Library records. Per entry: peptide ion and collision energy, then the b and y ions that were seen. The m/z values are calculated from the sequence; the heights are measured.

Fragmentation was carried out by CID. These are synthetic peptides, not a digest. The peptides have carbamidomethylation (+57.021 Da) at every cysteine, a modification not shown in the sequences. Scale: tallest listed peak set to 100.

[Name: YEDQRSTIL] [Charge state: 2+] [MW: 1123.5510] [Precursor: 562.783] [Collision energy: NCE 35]
Product m/z  rel. int.  Ion
245.186  9  y2
293.113  16  b2
295.187  1  y5²⁺
346.234  1  y3
346.654  1  b5²⁺
390.170  1  b6²⁺
408.140  5  b3
433.266  14  y4
440.693  17  b7²⁺
481.251  3  y8²⁺
497.235  100  b8²⁺
536.199  4  b4
589.367  5  y5
692.300  10  b5
717.425  5  y6
779.332  4  b6
832.452  36  y7
880.380  25  b7
961.495  2  y8
993.464  10  b8

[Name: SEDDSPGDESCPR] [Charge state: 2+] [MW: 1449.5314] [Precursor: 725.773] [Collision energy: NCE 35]
Product m/z  rel. int.  Ion
217.082  2  b2
272.172  9  y2
332.109  7  b3
382.156  1  y6²⁺
432.202  7  y3
447.136  11  b4
459.193  7  y8²⁺
502.709  5  y9²⁺
519.234  16  y4
534.168  34  b5
560.222  1  y10²⁺
617.736  6  y11²⁺
631.221  4  b6
648.277  18  y5
763.304  3  y6
803.269  10  b8
820.325  6  y7
917.378  100  y8
932.312  7  b9
1004.410  20  y9
1019.344  4  b10
1119.437  6  y10
1179.374  7  b11
1234.464  6  y11
1276.427  2  b12

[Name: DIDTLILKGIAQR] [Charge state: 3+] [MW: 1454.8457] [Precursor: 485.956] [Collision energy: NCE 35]
Product m/z  rel. int.  Ion
152.092  1  y2²⁺
175.119  1  y1
187.611  1  y3²⁺
229.118  9  b2
244.153  1  y4²⁺
272.664  1  y5²⁺
303.178  1  y2
336.711  1  y6²⁺
344.145  1  b3
374.215  3  y3
393.253  2  y7²⁺
445.193  1  b4
449.795  4  y8²⁺
456.774  3  b8²⁺
485.284  1  b9²⁺
506.337  2  y9²⁺
541.826  1  b10²⁺
544.320  3  y5
556.861  4  y10²⁺
558.277  1  b5
577.345  1  b11²⁺
614.375  100  y11²⁺
641.374  1  b12²⁺
671.361  1  b6
672.415  1  y6
784.445  1  b7
785.499  1  y7
898.583  1  y8
912.540  1  b8
969.562  1  b9
1082.646  1  b10
1153.683  1  b11

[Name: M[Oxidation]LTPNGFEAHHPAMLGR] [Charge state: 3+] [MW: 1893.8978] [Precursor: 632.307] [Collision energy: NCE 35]
Product m/z  rel. int.  Ion
232.140  1  y2
261.127  9  b2
274.155  1  y5²⁺
322.681  1  y6²⁺
345.224  1  y3
362.174  6  b3
391.211  1  y7²⁺
459.740  1  y8²⁺
476.265  1  y4
495.259  2  y9²⁺
547.302  1  y5
557.753  1  b10²⁺
559.780  1  y10²⁺
573.270  1  b5
626.282  1  b11²⁺
644.355  7  y6
661.825  4  y12²⁺
674.809  1  b12²⁺
710.327  1  b13²⁺
718.846  3  y13²⁺
767.373  100  y14²⁺
775.848  1  b14²⁺
777.360  1  b7
781.414  3  y7
832.390  1  b15²⁺
860.900  1  b16²⁺
874.438  3  y16²⁺
906.403  1  b8
918.473  1  y8
977.440  1  b9
989.510  1  y9
1114.499  1  b10
1118.552  1  y10
1251.557  1  b11
1265.621  1  y11
1322.642  1  y12

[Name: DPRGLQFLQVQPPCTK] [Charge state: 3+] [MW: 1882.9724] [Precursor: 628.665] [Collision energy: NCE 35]
Product m/z  rel. int.  Ion
185.098  1  b3²⁺
204.599  1  y3²⁺
213.087  1  b2
248.160  1  y2
253.126  1  y4²⁺
270.150  2  b5²⁺
301.652  2  y5²⁺
334.180  1  b6²⁺
365.681  2  y6²⁺
369.188  7  b3
407.714  5  b7²⁺
408.191  5  y3
415.215  6  y7²⁺
426.210  3  b4
464.256  17  b8²⁺
479.245  7  y8²⁺
505.244  8  y4
528.285  32  b9²⁺
535.787  5  y9²⁺
539.294  8  b5
577.819  68  b10²⁺
602.297  100  y5
609.321  18  y10²⁺
641.849  62  b11²⁺
667.352  6  b6
673.350  3  y11²⁺
690.375  7  b12²⁺
730.355  20  y6
738.902  6  b13²⁺
758.403  3  y13²⁺
814.421  8  b7
818.917  8  b14²⁺
829.424  20  y7
836.454  7  y14²⁺
869.441  7  b15²⁺
927.505  7  b8
957.482  8  y8
1055.563  8  b9
1070.566  1  y9
1154.632  2  b10
1217.635  1  y10
1282.690  1  b11
1476.796  1  b13

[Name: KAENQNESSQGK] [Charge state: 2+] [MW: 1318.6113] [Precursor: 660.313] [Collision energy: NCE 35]
Product m/z  rel. int.  Ion
204.134  10  y2
329.182  13  b3
332.193  21  y3
419.225  2  y4
494.720  3  b9²⁺
496.226  33  y9²⁺
506.257  37  y5
558.749  24  b10²⁺
571.283  32  b5
587.260  9  b11²⁺
635.299  6  y6
749.342  43  y7
814.369  16  b7
877.401  21  y8
901.401  4  b8
988.433  14  b9
991.444  27  y9
1116.492  24  b10
1120.487  17  y10
1173.513  14  b11
1191.524  100  y11

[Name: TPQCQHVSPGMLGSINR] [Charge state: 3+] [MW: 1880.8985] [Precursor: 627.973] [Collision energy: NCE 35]
Product m/z  rel. int.  Ion
199.108  3  b2
245.143  1  y4²⁺
289.162  3  y2
327.166  2  b3
330.195  3  y6²⁺
376.661  17  b6²⁺
395.716  2  y7²⁺
402.246  7  y3
424.226  1  y8²⁺
426.195  27  b7²⁺
469.711  60  b8²⁺
472.753  97  y9²⁺
487.197  3  b4
489.278  13  y4
516.269  18  y10²⁺
518.237  7  b9²⁺
546.299  100  y5
565.803  4  y11²⁺
612.268  43  b11²⁺
615.255  4  b5
659.383  47  y6
668.810  55  b12²⁺
697.321  11  b13²⁺
698.362  5  y13²⁺
752.314  17  b6
778.377  13  y14²⁺
790.424  7  y7
797.379  2  b15²⁺
842.406  12  y15²⁺
847.445  11  y8
851.383  19  b7
854.401  4  b16²⁺
938.415  37  b8
944.498  54  y9
1031.530  24  y10
1092.489  1  b10
1130.599  2  y11
1223.530  3  b11
1267.658  1  y12
1393.635  1  b13

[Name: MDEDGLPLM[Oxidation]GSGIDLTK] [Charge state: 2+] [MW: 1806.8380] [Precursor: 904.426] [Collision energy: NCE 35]
Product m/z  rel. int.  Ion
361.245  1  y3
376.117  1  b3
469.237  1  y9²⁺
476.271  4  y4
491.144  3  b4
525.779  1  y10²⁺
548.166  1  b5
574.305  2  y11²⁺
589.356  1  y5
646.377  4  y6
659.358  3  y13²⁺
661.250  15  b6
716.871  1  y14²⁺
733.409  2  y7
758.303  1  b7
781.393  2  y15²⁺
790.430  10  y8
838.906  1  y16²⁺
937.466  6  y9
1018.422  4  b9
1050.550  1  y10
1075.443  1  b10
1147.603  100  y11
1162.475  1  b11
1219.497  1  b12
1260.687  2  y12
1317.708  4  y13
1332.581  2  b13
1432.735  1  y14
1447.608  1  b14
1560.692  1  b15
1561.778  1  y15
1661.740  1  b16
1676.805  1  y16

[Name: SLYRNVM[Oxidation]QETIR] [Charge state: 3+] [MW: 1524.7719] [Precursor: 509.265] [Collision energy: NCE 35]
Product m/z  rel. int.  Ion
175.119  1  y1
195.129  1  y3²⁺
201.123  11  b2
259.650  1  y4²⁺
288.203  1  y2
323.680  2  y5²⁺
364.187  1  b3
367.203  4  b6²⁺
389.251  22  y3
397.197  7  y6²⁺
440.721  12  b7²⁺
446.731  2  y7²⁺
503.753  4  y8²⁺
504.750  1  b8²⁺
518.293  6  y4
520.288  1  b4
569.271  7  b9²⁺
581.803  6  y9²⁺
619.795  1  b10²⁺
634.331  2  b5
646.352  16  y5
663.335  100  y10²⁺
676.337  1  b11²⁺
719.877  1  y11²⁺
733.399  3  b6
793.387  5  y6
880.435  1  b7
892.456  1  y7

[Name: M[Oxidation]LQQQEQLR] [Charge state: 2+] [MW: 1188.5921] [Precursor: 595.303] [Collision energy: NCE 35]
Product m/z  rel. int.  Ion
175.119  10  y1
261.127  27  b2
273.156  1  y4²⁺
288.203  30  y2
337.185  1  y5²⁺
389.185  45  b3
401.214  4  y6²⁺
416.262  34  y3
465.244  31  y7²⁺
517.244  23  b4
521.786  7  y8²⁺
545.304  61  y4
645.302  22  b5
673.363  51  y5
774.345  16  b6
801.421  100  y6
902.404  16  b7
929.480  88  y7
1015.488  32  b8
1042.564  5  y8

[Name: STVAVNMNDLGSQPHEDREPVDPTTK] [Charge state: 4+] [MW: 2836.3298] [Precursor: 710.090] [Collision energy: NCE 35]
Product m/z  rel. int.  Ion
248.160  1  y2
288.155  5  b3
349.208  1  y3
359.193  8  b4
386.531  1  y10³⁺
429.546  1  y11³⁺
446.261  16  y4
458.261  6  b5
475.232  1  y12³⁺
507.583  1  y13³⁺
521.780  1  y9²⁺
550.269  1  y14³⁺
561.288  1  y5
572.304  2  b6
579.280  4  y15³⁺
579.293  4  y10²⁺
598.287  5  y16³⁺
635.982  4  y17³⁺
643.815  1  y11²⁺
651.302  1  b18³⁺
660.356  1  y6
674.324  3  y18³⁺
703.344  1  b7
712.338  1  y19³⁺
712.344  1  y12²⁺
726.668  1  b20³⁺
756.018  28  y20³⁺
757.409  2  y7
759.690  1  b21³⁺
760.871  8  y13²⁺
798.033  3  b22³⁺
817.387  1  b8
827.055  76  y22³⁺
830.384  1  b23³⁺
850.734  100  y23³⁺
864.066  1  b24³⁺
868.416  3  y15²⁺
883.757  40  y24³⁺
886.452  1  y8
896.927  12  y16²⁺
897.749  3  b25³⁺
898.399  1  b17²⁺
932.414  1  b9
953.469  5  y17²⁺
976.450  1  b18²⁺
1010.982  2  y18²⁺
1042.553  1  y9
1045.498  1  b10
1068.004  2  y19²⁺
1089.498  1  b20²⁺
1102.520  1  b11
1133.524  1  y20²⁺
1139.032  1  b21²⁺
1157.580  1  y10
1189.552  1  b12
1190.545  1  y21²⁺
1275.598  1  y23²⁺

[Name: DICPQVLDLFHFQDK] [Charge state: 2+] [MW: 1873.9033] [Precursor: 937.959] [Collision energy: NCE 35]
Product m/z  rel. int.  Ion
262.140  1  y2
389.149  7  b3
390.198  4  y3
486.202  1  b4
525.256  1  y8²⁺
537.267  13  y4
614.260  2  b5
631.332  1  y10²⁺
674.326  20  y5
695.362  6  y11²⁺
713.329  12  b6
743.888  100  y12²⁺
807.393  2  b13²⁺
821.394  16  y6
823.903  77  y13²⁺
826.413  7  b7
864.906  1  b14²⁺
880.445  25  y14²⁺
934.478  1  y7
941.440  1  b8
1049.505  24  y8
1054.524  4  b9
1162.589  40  y9
1201.592  6  b10
1261.658  13  y10
1338.651  10  b11
1389.716  2  y11
1485.719  4  b12
1486.769  43  y12
1613.778  4  b13
1646.800  1  y13
1728.805  3  b14

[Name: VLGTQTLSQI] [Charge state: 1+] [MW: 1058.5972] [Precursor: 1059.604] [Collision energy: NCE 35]
Product m/z  rel. int.  Ion
347.193  3  y3
371.229  2  b4
460.277  2  y4
499.287  10  b5
561.324  15  y5
600.335  17  b6
689.383  13  y6
713.419  67  b7
790.430  5  y7
800.451  25  b8
847.452  30  y8
928.510  100  b9
960.536  5  y9

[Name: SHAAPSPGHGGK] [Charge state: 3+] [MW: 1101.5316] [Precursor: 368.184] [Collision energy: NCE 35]
Product m/z  rel. int.  Ion
131.081  1  y3²⁺
147.113  1  y1
184.090  1  b4²⁺
199.611  6  y4²⁺
204.134  1  y2
225.098  45  b2
228.122  1  y5²⁺
232.616  13  b5²⁺
261.156  6  y3
276.648  100  y6²⁺
296.135  22  b3
320.164  2  y7²⁺
324.659  3  b7²⁺
353.169  7  b8²⁺
367.172  1  b4
368.690  1  y8²⁺
398.215  8  y4
404.209  17  y9²⁺
421.699  5  b9²⁺
439.728  32  y10²⁺
450.210  1  b10²⁺
455.236  17  y5
464.225  6  b5
478.720  5  b11²⁺
508.257  1  y11²⁺
551.257  25  b6
552.289  64  y6
639.321  5  y7
648.310  1  b7
705.331  2  b8
736.374  4  y8
807.411  1  y9
842.390  1  b9